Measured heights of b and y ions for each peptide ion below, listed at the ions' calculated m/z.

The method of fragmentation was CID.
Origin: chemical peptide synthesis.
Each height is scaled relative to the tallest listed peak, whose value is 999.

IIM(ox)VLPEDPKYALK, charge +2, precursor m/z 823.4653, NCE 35
```
(260.1969,4) y2
(331.2340,8) y3
(374.2108,122) b3
(473.2792,228) b4
(482.2609,3) y8++
(494.2973,16) y4
(530.7873,8) y9++
(576.8203,4) b10++
(586.3633,231) b5
(587.3293,54) y10++
(622.3923,3) y5
(636.8635,7) y11++
(658.3519,10) b11++
(683.4160,9) b6
(693.8705,10) b12++
(710.3812,167) y12++
(719.4450,255) y6
(750.4125,16) b13++
(766.9233,34) y13++
(812.4586,8) b7
(834.4720,25) y7
(927.4856,65) b8
(963.5146,11) y8
(1024.5383,5) b9
(1060.5674,999) y9
(1152.6333,4) b10
(1173.6514,129) y10
(1272.7198,60) y11
(1315.6967,10) b11
(1386.7338,7) b12
(1419.7552,12) y12
(1499.8179,25) b13
```

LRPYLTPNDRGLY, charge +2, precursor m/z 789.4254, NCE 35
```
(270.1924,139) b2
(295.1652,7) y2
(352.1867,2) y3
(367.2452,2) b3
(369.1825,3) y6++
(417.7089,4) y7++
(421.2502,2) b7++
(468.2327,4) y8++
(478.2716,3) b8++
(508.2878,532) y4
(530.3085,34) b4
(535.7851,3) b9++
(606.3064,17) y10++
(613.8356,235) b10++
(623.3148,28) y5
(642.3464,75) b11++
(643.3926,97) b5
(654.8328,89) y11++
(698.8884,90) b12++
(732.8834,45) y12++
(737.3577,18) y6
(744.4403,129) b6
(834.4105,310) y7
(841.4930,5) b7
(935.4581,199) y8
(955.5359,53) b8
(1048.5422,143) y9
(1070.5629,662) b9
(1211.6055,42) y10
(1226.6641,1) b10
(1283.6855,1) b11
(1308.6583,999) y11
```

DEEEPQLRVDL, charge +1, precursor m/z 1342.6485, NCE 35
```
(374.1194,1) b3
(502.2984,10) y4
(503.1620,3) b4
(600.2148,1) b5
(615.3824,19) y5
(728.2733,12) b6
(743.4410,5) y6
(840.4938,675) y7
(841.3574,51) b7
(969.5364,300) y8
(997.4585,86) b8
(1096.5270,222) b9
(1098.5790,259) y9
(1211.5538,826) b10
(1227.6216,999) y10
```

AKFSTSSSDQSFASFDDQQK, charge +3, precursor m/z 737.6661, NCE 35
```
(268.1474,24) b5++
(275.1714,22) y2
(311.6634,13) b6++
(317.1456,5) y5++
(347.2078,17) b3
(355.1794,25) b7++
(398.6954,5) b8++
(403.2299,60) y3
(434.1958,60) y7++
(434.2398,60) b4
(456.2089,23) b9++
(469.7143,122) y8++
(518.2569,160) y4
(520.2382,48) b10++
(535.2875,51) b5
(543.2485,189) y9++
(563.7542,129) b11++
(586.7646,104) y10++
(622.3195,79) b6
(633.2839,475) y5
(637.2884,212) b12++
(672.8069,198) b13++
(708.3073,95) y12++
(709.3515,186) b7
(716.3230,340) b14++
(780.3522,519) y6
(789.8572,96) b15++
(795.3394,74) y14++
(796.3835,49) b8
(838.8553,75) y15++
(847.3707,163) b16++
(867.3843,999) y7
(904.8841,81) b17++
(911.4105,127) b9
(932.8952,100) y17++
(938.4214,623) y8
(968.9134,142) b18++
(1006.4294,114) y18++
(1032.9427,155) b19++
(1039.4691,72) b10
(1070.4769,8) y19++
(1085.4899,127) y9
(1126.5011,145) b11
(1172.5219,51) y10
(1273.5696,111) b12
(1300.5804,6) y11
(1344.6067,38) b13
(1415.6074,7) y12
(1431.6387,12) b14
(1676.7035,3) y15
```

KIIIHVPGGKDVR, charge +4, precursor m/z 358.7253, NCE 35
```
(137.5973,1) y2++
(173.1079,2) y4+++
(175.1190,111) y1
(192.1151,2) y5+++
(195.1108,19) y3++
(202.4760,2) b5+++
(211.1223,7) y6+++
(235.4988,1) b6+++
(242.1863,9) b2
(243.4732,233) y7+++
(259.1583,11) y4++
(274.1874,999) y2
(276.4960,60) y8+++
(286.8568,1) b8+++
(287.6690,13) y5++
(303.2103,214) b5++
(305.8640,5) b9+++
(316.1797,73) y6++
(322.1823,156) y9+++
(348.5623,46) b10+++
(352.7445,7) b6++
(359.8770,19) y10+++
(364.7061,778) y7++
(386.9046,283) b11+++
(389.2143,145) y3
(397.5717,279) y11+++
(401.2709,7) b7++
(414.2403,281) y8++
(429.7816,18) b8++
(435.2664,739) y12+++
(458.2924,49) b9++
(468.3544,49) b4
(482.7698,147) y9++
(517.3093,11) y4
(522.3398,23) b10++
(539.3118,113) y10++
(574.3307,27) y5
(595.8538,23) y11++
(605.4133,114) b5
(629.3875,1) b12++
(631.3522,52) y6
(652.3959,1) y12++
(704.4818,12) b6
(728.4050,52) y7
(827.4734,2) y8
(915.5775,1) b9
```

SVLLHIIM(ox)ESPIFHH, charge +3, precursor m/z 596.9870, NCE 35
```
(187.1077,46) b2
(277.1477,52) y4++
(293.1357,17) y2
(300.1918,54) b3
(325.6741,234) y5++
(332.2130,5) b6++
(369.1901,138) y6++
(388.7551,9) b7++
(413.2758,29) b4
(433.7114,16) y7++
(440.2041,109) y3
(462.2728,138) b8++
(507.2291,100) y8++
(526.7941,189) b9++
(550.3348,49) b5
(553.2881,149) y4
(563.7711,33) y9++
(570.3101,422) b10++
(618.8365,21) b11++
(620.3132,32) y10++
(650.3409,999) y5
(663.4188,56) b6
(675.3785,18) b12++
(688.8427,105) y11++
(737.3729,127) y6
(745.3846,200) y12++
(748.9127,16) b13++
(776.5029,154) b7
(801.9267,962) y13++
(817.4421,104) b14++
(851.4609,15) y14++
(866.4155,116) y7
(923.5383,73) b8
(1013.4509,21) y8
(1052.5809,72) b9
(1126.5350,7) y9
(1139.6129,71) b10
(1239.6190,3) y10
(1349.7498,1) b12
```

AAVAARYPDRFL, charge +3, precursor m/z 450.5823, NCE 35
```
(132.1019,2) y1
(143.0815,60) b2
(242.1499,86) b3
(270.6663,11) b6++
(279.1703,2) y2
(313.1870,45) b4
(324.1792,31) y5++
(352.1979,23) b7++
(384.2242,15) b5
(400.7243,5) b8++
(405.7109,8) y6++
(435.2714,10) y3
(458.2378,17) b9++
(483.7614,39) y7++
(519.2800,210) y8++
(536.2883,3) b10++
(540.3253,9) b6
(550.2984,6) y4
(554.7985,695) y9++
(604.3328,999) y10++
(609.8226,13) b11++
(639.8513,73) y11++
(647.3511,32) y5
(703.3886,11) b7
(800.4413,2) b8
(810.4145,4) y6
(966.5156,1) y7
```

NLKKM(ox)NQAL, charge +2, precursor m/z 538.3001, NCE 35
```
(203.1390,57) y2
(228.1343,275) b2
(316.1834,4) b5++
(331.1976,41) y3
(356.2292,61) b3
(373.2049,69) b6++
(424.7366,833) y7++
(437.2342,217) b7++
(445.2405,93) y4
(472.7527,999) b8++
(481.2786,869) y8++
(484.3242,160) b4
(592.2759,57) y5
(631.3596,95) b5
(720.3709,549) y6
(745.4025,95) b6
(848.4658,514) y7
(873.4611,63) b7
(944.4982,19) b8
(961.5499,9) y8
```

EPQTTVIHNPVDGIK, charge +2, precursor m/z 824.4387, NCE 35
```
(260.1969,27) y2
(317.2183,480) y3
(355.1612,19) b3
(432.2453,120) y4
(440.2378,34) y8++
(453.7376,9) b8++
(456.2089,37) b4
(496.7798,18) y9++
(531.3137,22) y5
(546.3140,47) y10++
(557.2566,54) b5
(559.2855,48) b10++
(628.3665,510) y6
(647.3617,129) y12++
(656.3250,106) b6
(666.3331,333) b12++
(694.8439,107) b13++
(711.3910,142) y13++
(742.4094,903) y7
(751.3859,407) b14++
(759.9174,999) y14++
(769.4091,146) b7
(879.4683,918) y8
(906.4680,203) b8
(992.5524,870) y9
(1020.5109,156) b9
(1091.6207,389) y10
(1117.5636,7) b10
(1192.6685,195) y11
(1216.6321,34) b11
(1293.7162,146) y12
(1331.6591,370) b12
(1388.6804,60) b13
(1421.7747,25) y13
(1501.7645,248) b14
(1518.8275,38) y14
```

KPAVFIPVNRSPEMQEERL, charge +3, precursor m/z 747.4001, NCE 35
```
(209.1264,2) y3++
(226.1550,24) b2
(272.1681,1) b5++
(288.2030,31) y2
(297.1921,13) b3
(377.2365,1) b7++
(396.2605,47) b4
(403.1973,3) y6++
(417.2456,105) y3
(426.7707,2) b8++
(516.2449,9) y8++
(543.3289,27) b5
(546.2882,8) y4
(559.7610,10) y9++
(561.8428,23) b10++
(605.3588,25) b11++
(637.8115,9) y10++
(653.8851,9) b12++
(656.4130,117) b6
(674.3468,14) y5
(694.8330,21) y11++
(718.4064,50) b13++
(744.3672,1) y12++
(753.4658,3) b7
(783.9267,53) b14++
(792.8936,924) y13++
(805.3873,46) y6
(847.9560,10) b15++
(849.4356,284) y14++
(852.5342,7) b8
(912.4773,135) b16++
(922.9698,798) y15++
(934.4299,11) y7
(966.5771,4) b9
(972.5040,740) y16++
(976.9986,50) b17++
(1008.0226,648) y17++
(1031.4827,33) y8
(1055.0491,10) b18++
(1056.5490,999) y18++
(1118.5146,26) y9
(1122.6782,2) b10
(1209.7102,1) b11
(1274.6157,1) y10
(1388.6587,1) y11
(1435.8057,1) b13
(1566.8461,1) b14
(1584.7799,1) y13
(1697.8639,2) y14
```